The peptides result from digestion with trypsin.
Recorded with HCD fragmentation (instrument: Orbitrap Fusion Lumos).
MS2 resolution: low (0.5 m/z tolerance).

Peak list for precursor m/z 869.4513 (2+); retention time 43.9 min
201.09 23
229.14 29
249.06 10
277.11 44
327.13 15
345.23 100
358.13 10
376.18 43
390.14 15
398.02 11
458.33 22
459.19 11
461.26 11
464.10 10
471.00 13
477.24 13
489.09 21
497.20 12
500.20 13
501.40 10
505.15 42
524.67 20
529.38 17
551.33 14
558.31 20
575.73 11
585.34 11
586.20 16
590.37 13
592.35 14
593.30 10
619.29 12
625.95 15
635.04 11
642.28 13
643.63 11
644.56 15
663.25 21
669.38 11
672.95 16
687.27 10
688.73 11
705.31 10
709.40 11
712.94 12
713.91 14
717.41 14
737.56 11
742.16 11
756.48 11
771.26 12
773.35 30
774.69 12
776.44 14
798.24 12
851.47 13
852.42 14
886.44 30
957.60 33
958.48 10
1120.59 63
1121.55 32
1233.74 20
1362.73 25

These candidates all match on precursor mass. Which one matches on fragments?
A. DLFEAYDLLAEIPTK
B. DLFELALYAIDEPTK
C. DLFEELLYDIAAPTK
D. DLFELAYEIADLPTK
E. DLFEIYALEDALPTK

Chosen: E (DLFEIYALEDALPTK).

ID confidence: 0.99
Ion assignments: 345.23: y3+ | 458.33: y4+ | 529.38: y5+ | 773.35: y7+ | 886.44: y8+ | 957.60: y9+ | 1120.59: y10+ | 1233.74: y11+ | 1362.73: y12+ | 229.14: b2+ | 376.18: b3+ | 505.15: b4+ | 852.42: b7+ | 358.13: b3-H2O+ | 201.09: a2+ | 477.24: a4+ | 590.37: a5+ | 958.48: y9+ isotope | 1121.55: y10+ isotope